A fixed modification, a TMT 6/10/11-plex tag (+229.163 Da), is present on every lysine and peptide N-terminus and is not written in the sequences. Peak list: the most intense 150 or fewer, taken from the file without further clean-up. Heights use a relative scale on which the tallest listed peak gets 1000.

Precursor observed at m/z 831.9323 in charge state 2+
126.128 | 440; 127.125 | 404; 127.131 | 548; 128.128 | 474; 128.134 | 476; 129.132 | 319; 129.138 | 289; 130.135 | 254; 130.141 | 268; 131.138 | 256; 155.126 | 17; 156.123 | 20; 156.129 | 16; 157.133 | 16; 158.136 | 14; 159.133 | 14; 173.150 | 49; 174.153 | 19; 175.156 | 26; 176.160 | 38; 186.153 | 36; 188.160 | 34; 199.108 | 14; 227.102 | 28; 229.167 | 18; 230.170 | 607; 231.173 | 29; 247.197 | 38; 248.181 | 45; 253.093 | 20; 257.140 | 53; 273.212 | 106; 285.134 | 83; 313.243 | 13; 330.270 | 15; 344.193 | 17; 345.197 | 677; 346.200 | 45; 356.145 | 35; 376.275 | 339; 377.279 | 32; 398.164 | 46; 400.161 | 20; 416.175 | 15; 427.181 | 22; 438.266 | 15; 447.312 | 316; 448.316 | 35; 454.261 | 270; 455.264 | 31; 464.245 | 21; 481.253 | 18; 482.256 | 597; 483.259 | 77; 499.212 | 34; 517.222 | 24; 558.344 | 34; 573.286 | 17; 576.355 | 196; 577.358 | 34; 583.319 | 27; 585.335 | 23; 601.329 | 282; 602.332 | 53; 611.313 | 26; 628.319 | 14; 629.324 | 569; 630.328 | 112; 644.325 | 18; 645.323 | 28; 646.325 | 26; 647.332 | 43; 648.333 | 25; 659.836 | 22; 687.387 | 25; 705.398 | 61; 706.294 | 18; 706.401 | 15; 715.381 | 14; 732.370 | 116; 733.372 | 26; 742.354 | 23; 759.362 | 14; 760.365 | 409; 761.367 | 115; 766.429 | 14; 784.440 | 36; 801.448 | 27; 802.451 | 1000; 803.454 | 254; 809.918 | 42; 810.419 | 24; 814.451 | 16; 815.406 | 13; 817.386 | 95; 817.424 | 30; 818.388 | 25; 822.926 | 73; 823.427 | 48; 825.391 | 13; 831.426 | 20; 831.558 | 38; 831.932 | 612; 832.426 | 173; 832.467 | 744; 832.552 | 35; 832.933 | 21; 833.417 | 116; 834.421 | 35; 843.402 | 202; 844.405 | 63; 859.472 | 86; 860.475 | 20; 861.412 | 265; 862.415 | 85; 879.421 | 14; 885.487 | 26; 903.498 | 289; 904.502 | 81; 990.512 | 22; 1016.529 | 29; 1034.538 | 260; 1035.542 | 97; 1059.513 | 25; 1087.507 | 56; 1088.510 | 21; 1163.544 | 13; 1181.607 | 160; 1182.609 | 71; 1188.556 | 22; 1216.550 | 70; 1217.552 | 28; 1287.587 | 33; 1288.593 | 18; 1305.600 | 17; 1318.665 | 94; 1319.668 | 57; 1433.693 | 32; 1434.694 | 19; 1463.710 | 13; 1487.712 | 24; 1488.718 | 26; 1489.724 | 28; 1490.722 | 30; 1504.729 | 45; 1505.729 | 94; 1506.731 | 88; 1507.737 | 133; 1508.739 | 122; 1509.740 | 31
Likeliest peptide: DHFMTPEEAK (prob. 0.99)
Modifications: only the fixed ones | Mass error: +0.7 ppm
Peak assignments: reporter = 126.13; reporter = 127.13; reporter = 127.13; reporter = 128.13; reporter = 128.13; reporter = 129.13; reporter = 129.14; reporter = 130.14; reporter = 130.14; reporter = 131.14; int(TP) = 199.11; int(PE) = 227.10; intact tag = 230.17; intact tag iso1 = 231.17; int(HF-CO) = 257.14; int(HF) = 285.13; b1 = 345.20; b1 iso1 = 346.20; int(PEE) = 356.15; y1 = 376.28; y1 iso1 = 377.28; int(HFM) = 416.18; int(PEEA) = 427.18; y2 = 447.31; y2 iso1 = 448.32; a2 = 454.26; a2 iso1 = 455.26; b2-H2O = 464.25; b2 = 482.26; b2 iso1 = 483.26; int(HFMT) = 517.22; y3-H2O = 558.34; y3 = 576.36; y3 iso1 = 577.36; a3 = 601.33; a3 iso1 = 602.33; b3-H2O = 611.31; b3 = 629.32; b3 iso1 = 630.33; y9++ = 659.84; y4-H2O = 687.39; y4 = 705.40; y4 iso1 = 706.40; a4 = 732.37; a4 iso1 = 733.37; b4-H2O = 742.35; b4 = 760.37; b4 iso1 = 761.37; y5-H2O = 784.44; y5 = 802.45; y5 iso1 = 803.45; prec-H2O++ = 822.93; prec-H2O++ iso1 = 823.43; prec++ = 831.93; prec++ iso1 = 832.43; prec++ iso2 = 832.93; a5 = 833.42; a5 iso1 = 834.42; b5-H2O = 843.40; b5-H2O iso1 = 844.41; b5 = 861.41; b5 iso1 = 862.42; y6-H2O = 885.49; y6 = 903.50; y6 iso1 = 904.50; y7-H2O = 1016.53; y7 = 1034.54; y7 iso1 = 1035.54; a7 = 1059.51; b7 = 1087.51; b7 iso1 = 1088.51; y8 = 1181.61; y8 iso1 = 1182.61; a8 = 1188.56; b8 = 1216.55; b8 iso1 = 1217.55; b9 = 1287.59; b9 iso1 = 1288.59; y9 = 1318.67; y9 iso1 = 1319.67

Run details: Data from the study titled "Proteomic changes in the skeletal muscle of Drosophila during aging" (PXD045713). Origin (species): Drosophila melanogaster. Recorded for this sample: run type: fraction series; strain: w1118; material: thorax (skeletal muscle), male; mixed conditions: age 1 week and 8 weeks; fraction: 7. The peptides result from digestion with trypsin. Fragment spectra were generated by HCD and measured on Orbitrap Fusion.